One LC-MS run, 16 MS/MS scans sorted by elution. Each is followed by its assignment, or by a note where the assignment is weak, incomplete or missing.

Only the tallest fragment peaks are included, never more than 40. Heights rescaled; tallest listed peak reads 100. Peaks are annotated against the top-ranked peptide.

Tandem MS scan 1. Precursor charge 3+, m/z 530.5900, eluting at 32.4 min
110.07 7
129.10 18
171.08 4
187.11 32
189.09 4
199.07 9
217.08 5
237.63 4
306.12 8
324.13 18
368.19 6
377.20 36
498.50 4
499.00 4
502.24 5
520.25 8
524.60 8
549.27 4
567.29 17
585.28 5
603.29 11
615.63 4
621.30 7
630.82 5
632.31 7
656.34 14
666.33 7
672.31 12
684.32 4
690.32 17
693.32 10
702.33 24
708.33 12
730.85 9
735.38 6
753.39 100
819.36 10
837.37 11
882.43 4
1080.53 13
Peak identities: 110.07 (Imm-H), 171.08 (int(TS-H2O)), 187.11 (y2), 189.09 (int(TS)), 199.07 (int(SE-H2O)), 217.08 (int(SE)), 306.12 (b3-H2O), 324.13 (b3), 368.19 (y7-H2O++), 377.20 (y7++), 502.24 (b5-H2O), 520.25 (b5), 567.29 (int(PSRPE)), 603.29 (b6-H2O), 621.30 (b6), 656.34 (y6), 690.32 (b7-H2O), 693.32 (b13-H2O++), 702.33 (b13++), 708.33 (b7), 735.38 (y7-H2O), 753.39 (y7), 819.36 (b8-H2O), 837.37 (b8), 882.43 (y8)
Candidate: EGHPVTSEPSRPEPA
Estimated confidence: 0.99
Also possible: none found
PTMs: none; Error: +0.0 ppm; Species: Homo sapiens; Measured neutral mass: 1588.748 Da

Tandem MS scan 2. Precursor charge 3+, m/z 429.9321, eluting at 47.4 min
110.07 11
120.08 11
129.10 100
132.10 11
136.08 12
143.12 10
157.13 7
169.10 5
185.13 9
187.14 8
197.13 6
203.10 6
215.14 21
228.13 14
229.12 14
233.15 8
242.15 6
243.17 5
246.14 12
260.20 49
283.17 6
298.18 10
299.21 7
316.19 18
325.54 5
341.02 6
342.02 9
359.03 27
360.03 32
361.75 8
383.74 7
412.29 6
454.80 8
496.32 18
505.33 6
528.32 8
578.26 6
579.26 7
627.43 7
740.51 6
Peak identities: 132.10 (y1), 215.14 (y2-H2O), 233.15 (y2), 316.19 (y3-CH4SO), 361.75 (b6-H2O++), 454.80 (b8++), 528.32 (b9++), 627.43 (b5), 740.51 (b6)
Candidate: KRTLKIPAM(+15.99)TI
Estimated confidence: 0.90
Also possible: none found
PTMs: oxidation on M9; Error: +0.0 ppm; Species: Homo sapiens; Measured neutral mass: 1286.774 Da

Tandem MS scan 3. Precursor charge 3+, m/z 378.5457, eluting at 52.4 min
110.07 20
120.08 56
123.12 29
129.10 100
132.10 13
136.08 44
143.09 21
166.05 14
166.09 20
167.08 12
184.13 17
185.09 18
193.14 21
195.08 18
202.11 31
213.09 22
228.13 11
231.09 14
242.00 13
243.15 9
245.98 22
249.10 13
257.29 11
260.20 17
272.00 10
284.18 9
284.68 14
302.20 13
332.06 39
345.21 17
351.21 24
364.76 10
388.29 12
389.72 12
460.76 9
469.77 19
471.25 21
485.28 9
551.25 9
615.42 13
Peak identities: 132.10 (y1), 260.20 (y2), 364.76 (y6++), 388.29 (y3), 615.42 (y5)
Candidate: EEM(+15.99)LNLKKL
Estimated confidence: 0.90
Also possible: none found
PTMs: oxidation on M3; Error: -0.8 ppm; Species: Homo sapiens; Measured neutral mass: 1132.615 Da

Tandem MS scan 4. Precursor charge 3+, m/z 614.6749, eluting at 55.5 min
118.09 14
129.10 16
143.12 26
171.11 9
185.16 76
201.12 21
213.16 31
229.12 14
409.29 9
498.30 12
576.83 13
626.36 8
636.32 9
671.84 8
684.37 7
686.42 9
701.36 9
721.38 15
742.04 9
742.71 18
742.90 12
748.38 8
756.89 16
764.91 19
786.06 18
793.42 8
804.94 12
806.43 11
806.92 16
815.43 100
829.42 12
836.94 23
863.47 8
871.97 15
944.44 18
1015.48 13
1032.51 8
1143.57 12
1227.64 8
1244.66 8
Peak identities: 118.09 (y1), 143.12 (int(GL-CO)), 171.11 (int(GL)), 185.16 (a2), 201.12 (int(IS)), 213.16 (b2), 686.42 (y7), 764.91 (y15++), 806.43 (b16++), 806.92 (y16-NH3++), 815.43 (y16++), 871.97 (y17++), 1227.64 (b12)
Candidate: VLTGDRISAQDAKQAGLV
Estimated confidence: 0.90
Also possible: none found
PTMs: none; Error: +1.2 ppm; Species: Homo sapiens; Measured neutral mass: 1841.003 Da

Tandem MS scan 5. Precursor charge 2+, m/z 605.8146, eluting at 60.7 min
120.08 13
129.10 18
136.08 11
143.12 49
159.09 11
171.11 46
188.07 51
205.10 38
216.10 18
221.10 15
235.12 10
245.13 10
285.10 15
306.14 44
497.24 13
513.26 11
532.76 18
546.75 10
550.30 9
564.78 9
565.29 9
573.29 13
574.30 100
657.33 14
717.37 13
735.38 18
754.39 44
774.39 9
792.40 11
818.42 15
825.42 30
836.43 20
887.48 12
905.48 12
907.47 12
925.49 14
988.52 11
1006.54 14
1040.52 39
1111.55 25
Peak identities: 143.12 (a2), 159.09 (Imm-W), 171.11 (b2), 205.10 (y1), 216.10 (int(SQ)), 235.12 (int(PH)), 306.14 (y2), 550.30 (int(PHTIT)), 657.33 (y5), 754.39 (y6), 774.39 (b8-H2O), 792.40 (b8), 825.42 (y7), 887.48 (b9-H2O), 905.48 (b9), 988.52 (b10-H2O), 1006.54 (b10), 1040.52 (y9), 1111.55 (y10)
Candidate: VASQAPHTITW
Estimated confidence: 0.99
Also possible: none found
PTMs: none; Error: +0.4 ppm; Species: Homo sapiens; Measured neutral mass: 1209.615 Da

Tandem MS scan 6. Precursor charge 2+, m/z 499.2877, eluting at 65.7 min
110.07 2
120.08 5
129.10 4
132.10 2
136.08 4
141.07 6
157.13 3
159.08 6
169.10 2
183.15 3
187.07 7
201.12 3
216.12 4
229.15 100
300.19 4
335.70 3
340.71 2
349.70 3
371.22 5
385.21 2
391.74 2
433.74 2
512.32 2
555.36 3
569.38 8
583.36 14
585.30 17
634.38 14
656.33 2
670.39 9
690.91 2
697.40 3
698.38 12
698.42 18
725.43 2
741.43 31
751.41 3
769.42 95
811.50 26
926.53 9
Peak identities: 132.10 (y1), 159.08 (a2), 169.10 (int(AP)), 187.07 (b2), 229.15 (y2), 300.19 (y3), 340.71 (y6-H2O++), 349.70 (b6++), 385.21 (b7++), 433.74 (b8++), 512.32 (int(IERI)), 569.38 (y5), 585.30 (b5), 670.39 (a6), 698.38 (b6), 698.42 (y6), 741.43 (a7), 751.41 (b7-H2O), 769.42 (b7), 811.50 (y7), 926.53 (y8)
Candidate: ADIERIAPL
Estimated confidence: 0.99
Also possible: none found
PTMs: none; Error: +0.5 ppm; Measured neutral mass: 996.561 Da

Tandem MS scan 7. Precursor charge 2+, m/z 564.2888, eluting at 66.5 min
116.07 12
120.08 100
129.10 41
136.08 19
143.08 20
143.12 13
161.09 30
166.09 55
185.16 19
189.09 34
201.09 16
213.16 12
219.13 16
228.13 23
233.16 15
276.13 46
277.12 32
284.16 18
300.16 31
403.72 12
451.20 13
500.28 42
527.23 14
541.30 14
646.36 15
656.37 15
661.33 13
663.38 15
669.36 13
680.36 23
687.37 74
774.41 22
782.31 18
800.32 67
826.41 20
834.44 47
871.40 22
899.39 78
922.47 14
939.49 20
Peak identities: 120.08 (Imm-F), 161.09 (a2), 166.09 (y1), 189.09 (b2), 276.13 (y2-H2O), 277.12 (y2-NH3), 284.16 (b3-H2O), 541.30 (b5-H2O), 669.36 (b6-H2O), 687.37 (b6), 826.41 (y6), 834.44 (b7), 922.47 (y7-NH3), 939.49 (y7)
Candidate: STLKEQFQF
Estimated confidence: 0.99
Also possible: none found
PTMs: none; Error: -2.5 ppm; Species: Homo sapiens; Measured neutral mass: 1126.563 Da

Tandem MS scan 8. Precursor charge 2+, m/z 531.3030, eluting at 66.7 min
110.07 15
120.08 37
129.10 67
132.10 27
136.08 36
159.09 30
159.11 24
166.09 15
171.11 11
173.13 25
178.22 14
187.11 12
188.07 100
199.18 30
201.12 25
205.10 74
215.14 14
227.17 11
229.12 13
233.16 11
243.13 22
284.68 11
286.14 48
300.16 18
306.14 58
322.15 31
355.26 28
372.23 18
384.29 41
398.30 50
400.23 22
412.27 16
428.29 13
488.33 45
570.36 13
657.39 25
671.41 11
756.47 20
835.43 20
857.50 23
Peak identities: 159.09 (Imm-W), 159.11 (a2), 187.11 (b2), 205.10 (y1), 306.14 (y2), 428.29 (b4), 657.39 (b6), 756.47 (b7), 857.50 (b8)
Candidate: SVKITQVTW
Estimated confidence: 0.99
Also possible: none found
PTMs: none; Error: -0.2 ppm; Species: Homo sapiens; Measured neutral mass: 1060.591 Da

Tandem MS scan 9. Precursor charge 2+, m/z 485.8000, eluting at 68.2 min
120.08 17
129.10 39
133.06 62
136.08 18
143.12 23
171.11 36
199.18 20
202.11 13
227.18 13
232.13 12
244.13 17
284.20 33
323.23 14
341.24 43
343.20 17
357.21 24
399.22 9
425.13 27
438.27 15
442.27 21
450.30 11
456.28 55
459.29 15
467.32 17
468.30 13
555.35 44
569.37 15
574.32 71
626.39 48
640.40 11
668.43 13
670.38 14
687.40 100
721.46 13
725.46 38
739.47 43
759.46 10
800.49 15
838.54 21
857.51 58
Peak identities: 133.06 (y1), 143.12 (a2), 171.11 (b2), 199.18 (int(IL-CO)), 227.18 (int(IL)), 232.13 (y2), 244.13 (int(DK)), 284.20 (b3), 343.20 (int(DKV)), 357.21 (int(LDK)), 399.22 (int(GILD)), 442.27 (y4-NH3), 456.28 (int(LDKV)), 459.29 (y4), 574.32 (y5), 640.40 (b6), 670.38 (y6-NH3), 687.40 (y6), 721.46 (b7-H2O), 739.47 (b7), 800.49 (y7), 838.54 (b8), 857.51 (y8)
Candidate: LGILDKVVN
Estimated confidence: 0.99
Also possible: none found
PTMs: none; Error: -0.4 ppm; Species: Homo sapiens; Measured neutral mass: 969.585 Da

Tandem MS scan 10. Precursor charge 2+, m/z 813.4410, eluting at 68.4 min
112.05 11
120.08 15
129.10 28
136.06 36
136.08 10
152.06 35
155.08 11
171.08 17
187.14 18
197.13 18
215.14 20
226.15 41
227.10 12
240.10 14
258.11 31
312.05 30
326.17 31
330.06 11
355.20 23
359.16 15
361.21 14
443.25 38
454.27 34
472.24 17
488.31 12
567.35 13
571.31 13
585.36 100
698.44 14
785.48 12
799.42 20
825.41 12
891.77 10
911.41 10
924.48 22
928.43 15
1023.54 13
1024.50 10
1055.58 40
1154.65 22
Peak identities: 187.14 (a2), 197.13 (b2-H2O), 215.14 (b2), 226.15 (int(PK)), 240.10 (int(EQ-H2O)), 258.11 (int(EQ)), 326.17 (b3-H2O), 355.20 (int(PKE)), 359.16 (int(TEQ)), 454.27 (int(DLPK)), 472.24 (b4), 488.31 (y4), 567.35 (y5-H2O), 571.31 (b5), 585.36 (y5), 698.44 (y6), 911.41 (b8-NH3), 928.43 (b8), 1024.50 (b9-NH3), 1055.58 (y9), 1154.65 (y10)
Candidate: LTEQVNQDLPKEVL
Estimated confidence: 0.90
Also possible: none found
PTMs: none; Error: +0.2 ppm; Species: Homo sapiens; Measured neutral mass: 1624.867 Da

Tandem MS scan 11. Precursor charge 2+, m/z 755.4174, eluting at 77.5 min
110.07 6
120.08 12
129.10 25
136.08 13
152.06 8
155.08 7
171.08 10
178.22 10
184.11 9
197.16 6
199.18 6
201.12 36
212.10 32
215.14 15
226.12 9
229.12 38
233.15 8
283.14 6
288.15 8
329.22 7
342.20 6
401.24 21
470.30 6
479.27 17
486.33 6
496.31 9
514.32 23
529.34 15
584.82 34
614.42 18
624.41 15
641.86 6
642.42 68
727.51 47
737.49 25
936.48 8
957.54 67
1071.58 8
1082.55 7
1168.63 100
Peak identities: 184.11 (int(PN-CO)), 201.12 (a2), 212.10 (int(PN)), 215.14 (y2-H2O), 226.12 (int(PQ)), 229.12 (b2), 233.15 (y2), 342.20 (b3), 479.27 (y8++), 584.82 (y10++), 957.54 (y8), 1071.58 (y9), 1168.63 (y10)
Candidate: DIIPNPQERTLTL
Estimated confidence: 0.90
Also possible: none found
PTMs: none; Error: +0.3 ppm; Species: Homo sapiens; Measured neutral mass: 1508.820 Da

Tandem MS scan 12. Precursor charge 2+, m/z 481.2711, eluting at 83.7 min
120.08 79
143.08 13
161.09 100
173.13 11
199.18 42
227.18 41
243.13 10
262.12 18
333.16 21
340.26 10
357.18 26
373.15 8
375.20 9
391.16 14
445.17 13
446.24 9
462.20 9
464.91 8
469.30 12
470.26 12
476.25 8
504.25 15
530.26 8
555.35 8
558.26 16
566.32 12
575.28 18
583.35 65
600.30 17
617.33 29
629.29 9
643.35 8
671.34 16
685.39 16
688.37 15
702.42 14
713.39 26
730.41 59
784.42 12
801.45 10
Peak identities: 120.08 (Imm-F), 143.08 (y2-H2O), 161.09 (y2), 199.18 (a2), 227.18 (b2), 243.13 (int(LE)), 262.12 (int(NF)), 333.16 (int(NFA)), 340.26 (b3), 357.18 (int(LEN)), 373.15 (int(ENF-H2O)), 391.16 (int(ENF)), 462.20 (int(ENFA)), 469.30 (b4), 470.26 (int(LLEN)), 504.25 (int(LENF)), 555.35 (a5), 566.32 (b5-NH3), 583.35 (b5), 702.42 (a6), 713.39 (b6-NH3), 730.41 (b6), 784.42 (b7-NH3), 801.45 (b7)
Candidate: ILLENFAAA
Estimated confidence: 0.99
Also possible: none found
PTMs: none; Error: -0.4 ppm; Species: Homo sapiens; Measured neutral mass: 960.528 Da

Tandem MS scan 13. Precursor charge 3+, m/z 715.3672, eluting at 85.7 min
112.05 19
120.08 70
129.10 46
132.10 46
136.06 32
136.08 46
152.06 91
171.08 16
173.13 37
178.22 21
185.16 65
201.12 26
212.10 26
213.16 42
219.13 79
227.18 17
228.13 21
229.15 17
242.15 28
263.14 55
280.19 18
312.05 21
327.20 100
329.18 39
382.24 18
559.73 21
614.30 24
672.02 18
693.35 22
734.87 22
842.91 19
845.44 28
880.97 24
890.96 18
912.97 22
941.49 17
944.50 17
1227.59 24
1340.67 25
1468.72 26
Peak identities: 120.08 (Imm-F), 132.10 (y1), 185.16 (a2), 201.12 (y2-H2O), 213.16 (b2), 219.13 (y2), 327.20 (b3), 329.18 (y3-H2O), 842.91 (b15++)
Candidate: VLNMPNLNADQRNGFIQSL
Estimated confidence: 0.90
Also possible: none found
PTMs: none; Error: -2.2 ppm; Species: Staphylococcus aureus; Measured neutral mass: 2143.080 Da

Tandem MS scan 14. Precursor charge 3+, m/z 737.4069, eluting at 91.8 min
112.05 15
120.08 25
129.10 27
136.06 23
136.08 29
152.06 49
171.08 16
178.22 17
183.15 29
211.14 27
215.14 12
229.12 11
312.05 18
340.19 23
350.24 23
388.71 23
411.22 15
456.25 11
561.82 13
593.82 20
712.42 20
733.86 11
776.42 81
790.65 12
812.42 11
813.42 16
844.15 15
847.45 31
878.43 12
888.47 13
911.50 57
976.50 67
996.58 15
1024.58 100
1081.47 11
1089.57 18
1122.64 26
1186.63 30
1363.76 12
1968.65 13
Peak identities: 183.15 (int(LP-CO)), 211.14 (int(LP)), 229.12 (b2), 340.19 (y5++), 388.71 (y6++), 411.22 (int(PIEA)), 456.25 (b8++), 561.82 (y10-CH4SO++), 593.82 (y10++), 712.42 (y6-CH4SO), 776.42 (y6), 812.42 (b7), 847.45 (y7), 911.50 (b8), 976.50 (y8), 996.58 (a9), 1024.58 (b9), 1089.57 (y9), 1122.64 (y10-CH4SO), 1186.63 (y10), 1363.76 (b12)
Candidate: LDVDNRVVLPIEAPIRM(+15.99)MI
Estimated confidence: 0.50
Also possible: LDVDNRVVLPIEAPIRMM(+15.99)I (0.45)
The doubt is over which residue is modified.
Species: Homo sapiens; Measured neutral mass: 2209.199 Da

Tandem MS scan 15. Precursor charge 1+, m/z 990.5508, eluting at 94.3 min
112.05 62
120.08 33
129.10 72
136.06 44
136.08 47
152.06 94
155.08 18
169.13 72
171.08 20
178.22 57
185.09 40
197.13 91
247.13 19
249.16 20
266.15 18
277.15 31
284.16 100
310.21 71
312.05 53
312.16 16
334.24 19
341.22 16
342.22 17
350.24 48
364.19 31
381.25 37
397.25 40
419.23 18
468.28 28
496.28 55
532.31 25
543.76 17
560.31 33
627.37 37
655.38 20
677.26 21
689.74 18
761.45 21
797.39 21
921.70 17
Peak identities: 136.08 (Imm-Y), 247.13 (y2), 249.16 (a2), 277.15 (b2), 364.19 (b3), 532.31 (a5), 560.31 (b5), 627.37 (y6), 655.38 (b6-H2O)
Candidate: YLSPVLADL
Estimated confidence: 0.98
Also possible: none found
PTMs: none; Error: +0.2 ppm; Species: Homo sapiens; Measured neutral mass: 989.544 Da

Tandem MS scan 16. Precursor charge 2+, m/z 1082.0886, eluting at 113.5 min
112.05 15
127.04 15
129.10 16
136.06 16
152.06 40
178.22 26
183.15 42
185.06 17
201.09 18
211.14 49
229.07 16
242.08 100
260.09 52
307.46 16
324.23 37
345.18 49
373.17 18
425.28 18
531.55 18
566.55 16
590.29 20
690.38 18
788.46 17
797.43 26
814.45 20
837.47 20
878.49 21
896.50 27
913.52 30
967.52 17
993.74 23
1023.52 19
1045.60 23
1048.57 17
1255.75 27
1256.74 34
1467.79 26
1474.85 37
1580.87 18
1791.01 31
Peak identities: 185.06 (b2-H2O), 242.08 (b3-H2O), 260.09 (b3), 324.23 (int(IPL)), 345.18 (a4), 373.17 (b4), 425.28 (int(PLLT)), 797.43 (b8), 814.45 (b15++), 878.49 (y8), 1467.79 (y13), 1580.87 (y14), 1791.01 (y16)
Candidate: DSGIPLLTNFQVTKLFAEAV
Estimated confidence: 0.90
Also possible: none found
PTMs: none; Error: +0.2 ppm; Species: Homo sapiens; Measured neutral mass: 2162.163 Da

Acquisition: Sample: Homo sapiens. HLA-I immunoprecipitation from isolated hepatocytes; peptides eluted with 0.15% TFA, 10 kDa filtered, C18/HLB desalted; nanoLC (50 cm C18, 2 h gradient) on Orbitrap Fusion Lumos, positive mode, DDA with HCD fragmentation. Conditions of this sample: extract: HLA-I bound peptides (immunoprecipitation). The peptides were measured without protease digestion. Mass spectrometer: Orbitrap Fusion Lumos. Fragmentation method: HCD.